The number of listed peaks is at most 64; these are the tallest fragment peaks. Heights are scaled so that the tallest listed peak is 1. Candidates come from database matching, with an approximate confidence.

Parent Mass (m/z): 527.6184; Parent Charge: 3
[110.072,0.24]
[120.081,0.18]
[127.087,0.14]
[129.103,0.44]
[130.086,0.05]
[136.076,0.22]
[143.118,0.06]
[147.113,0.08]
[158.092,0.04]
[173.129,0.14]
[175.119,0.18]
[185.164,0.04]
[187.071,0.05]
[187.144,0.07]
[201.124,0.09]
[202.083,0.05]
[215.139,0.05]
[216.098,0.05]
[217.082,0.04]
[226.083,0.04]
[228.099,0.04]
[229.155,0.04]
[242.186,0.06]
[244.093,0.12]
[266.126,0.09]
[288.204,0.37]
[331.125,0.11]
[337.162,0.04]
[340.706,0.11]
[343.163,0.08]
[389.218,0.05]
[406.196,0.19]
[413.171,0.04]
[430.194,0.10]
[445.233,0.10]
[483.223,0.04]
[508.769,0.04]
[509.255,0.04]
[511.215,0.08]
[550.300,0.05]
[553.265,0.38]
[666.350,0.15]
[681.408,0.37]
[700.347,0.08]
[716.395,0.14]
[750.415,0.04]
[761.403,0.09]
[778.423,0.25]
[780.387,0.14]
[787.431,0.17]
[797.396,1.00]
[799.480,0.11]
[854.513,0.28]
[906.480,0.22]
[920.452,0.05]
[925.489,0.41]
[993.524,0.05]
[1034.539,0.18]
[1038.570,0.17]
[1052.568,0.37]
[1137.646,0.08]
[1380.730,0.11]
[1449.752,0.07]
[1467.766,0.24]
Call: LSNEVIKPFYSQR [almost certain, 99%]
Formula: C72H113N19O21; Monoisotopic mass: 1579.8358 Da; Precursor mass error: -1.6 ppm; Intensity explained: 36%; Cleavages seen: 8 of 12; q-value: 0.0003
Matched peaks:
y1 175.119
y5 700.347
y6 797.396
y7 925.489
y8 1038.570
y9 1137.646
y11 1380.730
y12 1467.766
b2 201.124
y1-NH3 158.092
y12-H2O 1449.752
a2 173.129
internal SNE 331.125
internal NEV 343.163
internal SNEV 430.194
imm(F) 120.081
imm(Y) 136.076

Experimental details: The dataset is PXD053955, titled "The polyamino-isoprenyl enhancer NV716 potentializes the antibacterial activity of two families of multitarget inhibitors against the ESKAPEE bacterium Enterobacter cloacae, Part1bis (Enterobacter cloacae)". Derived from Enterobacter cloacae. Sample details: strain: ATCC 23355; material: cell lysate; extract: streptavidin enrichment of click-labelled proteins. Digested with trypsin. The instrument was Q Exactive Plus. The peak lists were processed by MaxQuant, which moves fragments of known charge to their 1+ m/z.